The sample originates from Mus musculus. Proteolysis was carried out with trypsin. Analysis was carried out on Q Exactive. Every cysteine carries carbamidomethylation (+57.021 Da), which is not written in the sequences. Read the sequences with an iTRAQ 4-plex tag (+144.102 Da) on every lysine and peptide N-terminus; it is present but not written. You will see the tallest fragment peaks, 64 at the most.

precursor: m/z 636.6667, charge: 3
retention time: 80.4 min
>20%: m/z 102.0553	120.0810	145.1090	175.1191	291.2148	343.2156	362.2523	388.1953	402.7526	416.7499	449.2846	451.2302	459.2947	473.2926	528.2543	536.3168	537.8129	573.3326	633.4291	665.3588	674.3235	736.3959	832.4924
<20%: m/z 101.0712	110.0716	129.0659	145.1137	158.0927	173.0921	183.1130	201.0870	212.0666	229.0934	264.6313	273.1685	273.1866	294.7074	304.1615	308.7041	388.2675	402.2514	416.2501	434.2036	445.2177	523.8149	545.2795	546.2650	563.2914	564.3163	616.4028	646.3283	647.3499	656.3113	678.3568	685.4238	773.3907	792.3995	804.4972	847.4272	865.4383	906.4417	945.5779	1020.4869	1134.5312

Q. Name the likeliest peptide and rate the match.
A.
- KQAS(+79.97)FLEAESSAK - near certain, 99%

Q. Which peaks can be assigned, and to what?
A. 291.2148 (y1), 362.2523 (y2), 449.2846 (y3), 536.3168 (y4), 665.3588 (y5), 736.3959 (y6), 865.4383 (y7), 273.1866 (b2^2+), 616.4028 (b3), 308.7041 (b3^2+), 647.3499 (y5-18), 847.4272 (y7-18), 685.4238 (b4-98), 343.2156 (b4-98^2+), 832.4924 (b5-98), 416.7499 (b5-98^2+), 945.5779 (b6-98), 473.2926 (b6-98^2+), 537.8129 (b7-98^2+), 573.3326 (b8-98^2+), 173.0921 (internal-EA-28), 201.0870 (internal-EA), 101.0712 (Q immonium), 102.0553 (E immonium), 120.0810 (F immonium), 145.1090 (tag ion)